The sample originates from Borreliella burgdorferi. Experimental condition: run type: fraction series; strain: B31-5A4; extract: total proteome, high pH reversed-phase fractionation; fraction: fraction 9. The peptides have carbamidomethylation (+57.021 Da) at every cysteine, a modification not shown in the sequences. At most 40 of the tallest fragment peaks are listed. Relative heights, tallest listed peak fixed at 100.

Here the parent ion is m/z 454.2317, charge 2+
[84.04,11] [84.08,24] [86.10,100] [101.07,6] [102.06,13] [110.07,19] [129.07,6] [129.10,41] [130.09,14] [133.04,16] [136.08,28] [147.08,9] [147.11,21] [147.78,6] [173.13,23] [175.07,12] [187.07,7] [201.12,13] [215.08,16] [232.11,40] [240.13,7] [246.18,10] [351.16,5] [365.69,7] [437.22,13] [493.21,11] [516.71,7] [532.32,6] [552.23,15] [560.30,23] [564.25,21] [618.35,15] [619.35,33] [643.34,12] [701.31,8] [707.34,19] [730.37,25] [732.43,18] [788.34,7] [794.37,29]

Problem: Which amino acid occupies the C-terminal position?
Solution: That is lysine (K).

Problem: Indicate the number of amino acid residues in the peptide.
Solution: Peptide length = 8 residues.

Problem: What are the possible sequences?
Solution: LSM[Oxidation]GQEVK (high)

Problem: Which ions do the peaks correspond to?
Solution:
mz,ion
86.10,imm L/I
129.10,y1-H2O
794.37,y7
730.37,y7-CH4SO
84.08,imm K-NH3
560.30,y5
173.13,a2
147.11,y1
707.34,y6
130.09,y1-NH3
102.06,imm E
201.12,b2
643.34,y6-CH4SO
84.04,imm E-H2O
246.18,y2
101.07,imm Q

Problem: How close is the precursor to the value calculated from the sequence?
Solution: Calculated m/z 454.2313 implies an error of +0.9 ppm.